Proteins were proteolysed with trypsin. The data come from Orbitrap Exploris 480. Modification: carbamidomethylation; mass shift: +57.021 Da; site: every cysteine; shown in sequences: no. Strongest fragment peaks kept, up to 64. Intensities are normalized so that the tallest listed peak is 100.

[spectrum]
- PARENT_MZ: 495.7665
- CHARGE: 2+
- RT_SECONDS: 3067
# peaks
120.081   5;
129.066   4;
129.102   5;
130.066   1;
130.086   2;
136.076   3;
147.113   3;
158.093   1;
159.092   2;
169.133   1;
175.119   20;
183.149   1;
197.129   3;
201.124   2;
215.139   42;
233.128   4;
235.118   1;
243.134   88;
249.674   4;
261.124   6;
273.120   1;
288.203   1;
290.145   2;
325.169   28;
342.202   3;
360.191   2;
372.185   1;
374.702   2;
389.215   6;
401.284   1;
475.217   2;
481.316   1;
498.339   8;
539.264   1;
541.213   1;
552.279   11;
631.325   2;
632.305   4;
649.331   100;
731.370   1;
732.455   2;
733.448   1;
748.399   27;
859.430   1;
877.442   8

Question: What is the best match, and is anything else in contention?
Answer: {"LEVPYVDR": "99%"}

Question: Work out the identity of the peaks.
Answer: imm Y (136.08) | y1-NH3+ (158.09) | int(VP-CO) (169.13) | y1+ (175.12) | int(VP) (197.13) | a2+ (215.14) | int(PY-CO) (233.13) | b2+ (243.13) | int(PY) (261.12) | y2-NH3+ (273.12) | y2+ (290.15) | y5++ (325.17) | b3+ (342.20) | int(VPY) (360.19) | y3-NH3+ (372.19) | y6++ (374.70) | y3+ (389.22) | int(PYVD) (475.22) | y4+ (552.28) | y5-H2O+ (631.33) | y5-NH3+ (632.31) | y5+ (649.33) | y6-NH3+ (731.37) | y6+ (748.40) | y7-H2O+ (859.43) | y7+ (877.44)

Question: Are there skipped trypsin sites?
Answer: None present.

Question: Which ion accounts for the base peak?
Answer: m/z 649.331 is labelled y5+, which refers to the last 5 residues (PYVDR), charge 1+.

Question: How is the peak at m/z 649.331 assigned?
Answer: What appears at m/z 649.331 is y5+, namely the last 5 residues (PYVDR), charge 1+.

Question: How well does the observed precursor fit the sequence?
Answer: Calculated m/z: 495.7664; error: +0.3 ppm.